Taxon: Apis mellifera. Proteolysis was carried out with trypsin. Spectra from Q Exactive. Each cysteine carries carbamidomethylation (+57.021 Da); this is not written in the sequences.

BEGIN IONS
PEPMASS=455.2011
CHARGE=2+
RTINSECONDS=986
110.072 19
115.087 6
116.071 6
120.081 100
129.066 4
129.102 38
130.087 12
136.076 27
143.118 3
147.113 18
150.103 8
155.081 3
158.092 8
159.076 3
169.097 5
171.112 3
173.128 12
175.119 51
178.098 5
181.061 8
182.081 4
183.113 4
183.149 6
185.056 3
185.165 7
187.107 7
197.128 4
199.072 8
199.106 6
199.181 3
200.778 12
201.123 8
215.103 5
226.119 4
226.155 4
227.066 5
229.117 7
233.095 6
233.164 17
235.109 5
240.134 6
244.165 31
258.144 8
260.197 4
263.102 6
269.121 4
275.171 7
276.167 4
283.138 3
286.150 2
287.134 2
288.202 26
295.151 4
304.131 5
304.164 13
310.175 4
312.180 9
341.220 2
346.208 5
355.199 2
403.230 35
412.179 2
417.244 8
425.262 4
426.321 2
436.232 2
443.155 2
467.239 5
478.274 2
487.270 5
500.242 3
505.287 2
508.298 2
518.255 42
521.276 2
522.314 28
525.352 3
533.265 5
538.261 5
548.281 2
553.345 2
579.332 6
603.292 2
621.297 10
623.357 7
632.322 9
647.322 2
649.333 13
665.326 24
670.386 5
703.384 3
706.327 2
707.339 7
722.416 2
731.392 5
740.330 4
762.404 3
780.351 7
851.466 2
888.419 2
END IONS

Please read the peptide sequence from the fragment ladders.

The precursor sits at m/z 455.2011 with charge 2+, so the neutral mass is 908.388 Da.

y-ion series, C-terminus onward, starting at 19.018 (water plus a proton):
y1 175.119: +156.101 = R
y2 304.164: +129.045 = E
y3 403.230: +99.066 = V
y4 518.255: +115.025 = D
y5 665.326: +147.071 = F
y6 780.351: +115.025 = D
Between the last y ion and the whole peptide (MH+): 129.04 = E

Peptide: EDFDVER | calculated mass: 908.388 Da.

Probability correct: 99%
Peaks accounted for: Imm-F 120.081, y_1-NH3+ 158.092, y_1+ 175.119, b_2-H2O+ 227.066, y_2-H2O+ 286.150, y_2-NH3+ 287.134, y_2+ 304.164, y_3+ 403.230, y_4-H2O+ 500.242, y_4+ 518.255, y_5-H2O+ 647.322, y_5+ 665.326, y_6+ 780.351